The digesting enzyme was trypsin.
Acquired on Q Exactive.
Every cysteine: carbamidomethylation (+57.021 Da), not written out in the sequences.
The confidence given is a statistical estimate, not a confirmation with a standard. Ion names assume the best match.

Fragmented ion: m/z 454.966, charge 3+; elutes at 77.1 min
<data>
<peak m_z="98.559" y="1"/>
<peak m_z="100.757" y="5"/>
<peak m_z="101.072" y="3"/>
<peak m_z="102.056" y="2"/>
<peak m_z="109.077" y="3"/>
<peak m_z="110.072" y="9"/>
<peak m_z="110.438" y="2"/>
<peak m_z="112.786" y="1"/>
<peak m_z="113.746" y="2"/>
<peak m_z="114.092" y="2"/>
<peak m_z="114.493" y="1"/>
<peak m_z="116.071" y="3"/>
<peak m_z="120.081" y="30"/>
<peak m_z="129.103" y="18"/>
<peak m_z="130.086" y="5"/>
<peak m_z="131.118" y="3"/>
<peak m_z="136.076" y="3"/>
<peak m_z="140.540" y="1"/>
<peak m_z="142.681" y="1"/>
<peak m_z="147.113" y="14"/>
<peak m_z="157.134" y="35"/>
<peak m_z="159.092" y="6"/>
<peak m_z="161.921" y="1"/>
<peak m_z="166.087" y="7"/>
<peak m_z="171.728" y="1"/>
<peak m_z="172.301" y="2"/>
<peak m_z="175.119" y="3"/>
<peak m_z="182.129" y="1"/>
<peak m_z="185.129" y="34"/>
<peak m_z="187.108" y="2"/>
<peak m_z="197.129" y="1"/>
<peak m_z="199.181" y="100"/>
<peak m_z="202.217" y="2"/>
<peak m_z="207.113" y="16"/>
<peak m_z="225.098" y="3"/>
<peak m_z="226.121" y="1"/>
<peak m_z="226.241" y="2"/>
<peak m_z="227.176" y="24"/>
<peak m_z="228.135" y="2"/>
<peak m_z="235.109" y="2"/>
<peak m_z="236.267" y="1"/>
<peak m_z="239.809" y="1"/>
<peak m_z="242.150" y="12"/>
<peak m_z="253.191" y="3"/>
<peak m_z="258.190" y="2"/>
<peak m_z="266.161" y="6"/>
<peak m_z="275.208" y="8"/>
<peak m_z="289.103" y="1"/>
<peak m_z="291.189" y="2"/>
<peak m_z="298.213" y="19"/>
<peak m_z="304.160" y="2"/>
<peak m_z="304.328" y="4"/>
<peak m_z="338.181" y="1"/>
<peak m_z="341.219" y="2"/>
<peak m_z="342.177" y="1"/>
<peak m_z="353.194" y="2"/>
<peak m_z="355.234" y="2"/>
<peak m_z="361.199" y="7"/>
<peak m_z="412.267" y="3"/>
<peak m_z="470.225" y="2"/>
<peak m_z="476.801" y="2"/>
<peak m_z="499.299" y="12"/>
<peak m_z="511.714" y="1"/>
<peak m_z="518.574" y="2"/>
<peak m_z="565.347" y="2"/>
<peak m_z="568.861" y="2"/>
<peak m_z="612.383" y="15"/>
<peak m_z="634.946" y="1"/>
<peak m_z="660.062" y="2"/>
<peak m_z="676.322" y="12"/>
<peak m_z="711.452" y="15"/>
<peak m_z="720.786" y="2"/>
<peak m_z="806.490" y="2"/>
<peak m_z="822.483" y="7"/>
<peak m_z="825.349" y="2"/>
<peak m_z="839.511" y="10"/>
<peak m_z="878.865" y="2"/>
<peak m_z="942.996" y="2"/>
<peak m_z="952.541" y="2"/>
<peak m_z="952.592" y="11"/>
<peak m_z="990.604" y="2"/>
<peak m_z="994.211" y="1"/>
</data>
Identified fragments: 147.113: y1 +K | 275.208: y2 +K | 412.267: y3 +H | 499.299: y4 +S | 612.383: y5 +L | 711.452: y6 +V | 839.511: y7 +Q | 952.592: y8 +L | 476.801: y8²⁺ | 568.861: y10²⁺ +AL | 227.176: b2 +LI | 298.213: b3 +A | 129.103: y1-H2O | 130.086: y1-NH3 | 822.483: y7-NH3 | 199.181: a2 | 157.134: int(IA-CO) | 185.129: int(IA) | 225.098: int(SH) | 228.135: int(QV) | 242.150: int(LQ) | 266.161: int(HK) | 338.181: int(LSH) | 341.219: int(LQV) | 353.194: int(SHK) | 355.234: int(LLQ) | 101.072: immonium Q | 110.072: immonium H
Interpretation: LIALLQVLSHKK (0.99)
Molecular formula: C64H115N17O15 | Calculated mass: 1361.8759 Da | Intensity explained: 69% | Cleavages seen: 10 of 11 | Stretches of unproven order: none